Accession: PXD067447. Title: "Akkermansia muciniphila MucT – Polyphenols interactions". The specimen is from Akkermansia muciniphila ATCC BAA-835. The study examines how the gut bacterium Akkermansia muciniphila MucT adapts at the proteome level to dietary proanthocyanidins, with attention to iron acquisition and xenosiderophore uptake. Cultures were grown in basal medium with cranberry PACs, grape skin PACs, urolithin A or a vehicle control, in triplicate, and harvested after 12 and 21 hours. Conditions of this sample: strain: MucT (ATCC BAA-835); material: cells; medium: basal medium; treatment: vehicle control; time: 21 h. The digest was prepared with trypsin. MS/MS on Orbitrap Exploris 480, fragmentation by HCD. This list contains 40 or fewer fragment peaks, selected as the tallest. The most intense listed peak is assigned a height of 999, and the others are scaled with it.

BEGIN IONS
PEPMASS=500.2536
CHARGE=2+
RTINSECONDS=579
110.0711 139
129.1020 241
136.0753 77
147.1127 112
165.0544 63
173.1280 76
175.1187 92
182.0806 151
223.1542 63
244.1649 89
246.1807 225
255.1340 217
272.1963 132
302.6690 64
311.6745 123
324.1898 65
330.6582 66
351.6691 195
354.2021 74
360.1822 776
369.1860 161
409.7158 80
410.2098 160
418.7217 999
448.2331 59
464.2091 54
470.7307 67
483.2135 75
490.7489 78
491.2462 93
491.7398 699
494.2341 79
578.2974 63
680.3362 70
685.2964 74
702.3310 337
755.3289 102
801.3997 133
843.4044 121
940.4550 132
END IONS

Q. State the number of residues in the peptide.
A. Residue count: 7.

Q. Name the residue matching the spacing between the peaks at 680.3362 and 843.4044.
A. Here the gap is 163.0682, a match for tyrosine (Y) with its residue mass of 163.0633.

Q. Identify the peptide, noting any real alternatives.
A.
- RYQRDVY (confidence 0.99)

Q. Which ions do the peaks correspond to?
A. 136.08 = immonium Y; 182.08 = y1; 302.67 = b4^2+; 351.67 = b5-17^2+; 360.18 = b5^2+; 409.72 = b6^2+; 448.23 = b3; 491.25 = p-18^2+; 491.74 = p-17^2+; 680.34 = y5; 702.33 = b5-17; 801.40 = b6-17; 843.40 = y6